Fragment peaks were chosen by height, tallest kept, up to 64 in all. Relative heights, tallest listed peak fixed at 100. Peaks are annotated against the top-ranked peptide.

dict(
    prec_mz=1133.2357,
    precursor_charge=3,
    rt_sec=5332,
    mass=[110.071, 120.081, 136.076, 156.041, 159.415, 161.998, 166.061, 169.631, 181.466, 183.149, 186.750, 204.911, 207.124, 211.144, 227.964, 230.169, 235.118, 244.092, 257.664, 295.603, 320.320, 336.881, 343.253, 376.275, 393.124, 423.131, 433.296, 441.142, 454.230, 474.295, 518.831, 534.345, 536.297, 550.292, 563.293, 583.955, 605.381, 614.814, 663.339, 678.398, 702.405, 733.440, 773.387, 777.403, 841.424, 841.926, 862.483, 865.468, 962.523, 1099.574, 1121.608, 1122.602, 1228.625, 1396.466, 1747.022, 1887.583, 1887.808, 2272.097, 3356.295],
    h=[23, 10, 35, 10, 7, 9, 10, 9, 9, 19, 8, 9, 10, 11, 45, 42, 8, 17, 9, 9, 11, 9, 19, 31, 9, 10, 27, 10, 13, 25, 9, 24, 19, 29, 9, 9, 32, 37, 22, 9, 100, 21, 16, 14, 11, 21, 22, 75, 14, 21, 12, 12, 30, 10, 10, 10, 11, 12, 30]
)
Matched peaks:
110.07  immonium H
120.08  immonium F
136.08  immonium Y
183.15  int(PI-CO)
207.12  int(PH-CO)
211.14  int(PI)
230.17  tag ion
235.12  int(PH)
244.09  int(NE)
343.25  b1
376.28  y1
423.13  int(FDC(cam))
433.30  y2
454.23  int(EPIN)
474.30  b2
534.35  y3
550.29  b7++
605.38  y4
614.81  b8++
663.34  b9++
702.41  b4
733.44  y5
841.42  b12++
841.93  b12++ M+1
862.48  y6
865.47  b5
962.52  b6
1099.57  b7
1228.63  b8
Possible peptides:
#1 (tmt)-LMLDYPHEPINELGYFDC(cam)VEQATGK(tmt): 0.99
Error: +2.3 ppm
Share of listed intensity explained: 68%
Bond coverage: 15 of 24
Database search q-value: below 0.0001
Neutral mass: 3396.685 Da
Residues the ladder does not order: L3-D4, I10-E12, L13-V19

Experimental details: The sample under study is from Drosophila melanogaster. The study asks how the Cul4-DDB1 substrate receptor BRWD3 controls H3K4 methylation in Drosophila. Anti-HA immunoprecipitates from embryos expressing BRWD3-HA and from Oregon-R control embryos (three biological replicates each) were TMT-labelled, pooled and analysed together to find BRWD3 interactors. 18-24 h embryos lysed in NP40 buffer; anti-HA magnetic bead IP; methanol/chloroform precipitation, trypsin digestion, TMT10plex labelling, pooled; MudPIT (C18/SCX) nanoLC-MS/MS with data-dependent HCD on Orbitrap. The sample: material: embryos; time: 18-24 h after egg laying; extract: anti-HA immunoprecipitation; mixed conditions: BRWD3-HA IP and Oregon-R control IP, 3 replicates each. The enzyme used for digestion was trypsin. Instrument: Orbitrap Fusion, HCD.